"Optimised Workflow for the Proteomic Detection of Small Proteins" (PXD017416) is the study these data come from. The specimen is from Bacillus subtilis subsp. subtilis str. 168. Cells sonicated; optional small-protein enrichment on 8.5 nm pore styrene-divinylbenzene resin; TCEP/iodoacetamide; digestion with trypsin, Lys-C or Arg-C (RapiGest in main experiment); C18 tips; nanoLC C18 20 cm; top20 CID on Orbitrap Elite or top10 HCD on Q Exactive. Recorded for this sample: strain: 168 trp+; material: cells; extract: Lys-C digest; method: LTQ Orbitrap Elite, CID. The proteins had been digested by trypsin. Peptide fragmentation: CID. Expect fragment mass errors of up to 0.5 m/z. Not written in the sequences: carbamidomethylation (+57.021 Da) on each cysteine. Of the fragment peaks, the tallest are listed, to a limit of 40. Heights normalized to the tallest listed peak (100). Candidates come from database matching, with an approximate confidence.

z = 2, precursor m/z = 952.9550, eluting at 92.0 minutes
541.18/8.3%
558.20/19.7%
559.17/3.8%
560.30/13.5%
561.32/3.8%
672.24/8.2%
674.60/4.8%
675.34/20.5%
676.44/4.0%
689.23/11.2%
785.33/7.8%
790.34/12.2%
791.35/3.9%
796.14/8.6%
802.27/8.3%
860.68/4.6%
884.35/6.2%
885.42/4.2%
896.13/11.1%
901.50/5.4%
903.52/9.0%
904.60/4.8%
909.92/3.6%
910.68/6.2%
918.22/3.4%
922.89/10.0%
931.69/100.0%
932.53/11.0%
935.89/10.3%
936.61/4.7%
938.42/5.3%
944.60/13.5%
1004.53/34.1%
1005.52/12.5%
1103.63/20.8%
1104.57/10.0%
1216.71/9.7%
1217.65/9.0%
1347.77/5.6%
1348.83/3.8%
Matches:
  (+43.01)-AAENEMIVTLDDQERK (0.80)
Observed mass: 1903.895 Da
Peak assignments:
541.18/8.3% b5-NH3
558.20/19.7% b5
559.17/3.8% b5 iso1
560.30/13.5% y4
561.32/3.8% y4 iso1
672.24/8.2% b6-NH3
674.60/4.8% y11(2+)
675.34/20.5% y5
676.44/4.0% y5 iso1
689.23/11.2% b6
785.33/7.8% b7-NH3
790.34/12.2% y6
791.35/3.9% y6 iso1
796.14/8.6% y13(2+)
802.27/8.3% b7
860.68/4.6% y14(2+)
884.35/6.2% b8-NH3
885.42/4.2% unassigned
896.13/11.1% y15(2+)
901.50/5.4% b8
903.52/9.0% y7
904.60/4.8% y7 iso1
909.92/3.6% unassigned
910.68/6.2% unassigned
918.22/3.4% unassigned
922.89/10.0% unassigned
931.69/100.0% unassigned
932.53/11.0% unassigned
935.89/10.3% unassigned
936.61/4.7% unassigned
938.42/5.3% unassigned
944.60/13.5% unassigned
1004.53/34.1% y8
1005.52/12.5% y8 iso1
1103.63/20.8% y9
1104.57/10.0% y9 iso1
1216.71/9.7% y10
1217.65/9.0% y10 iso1
1347.77/5.6% y11
1348.83/3.8% y11 iso1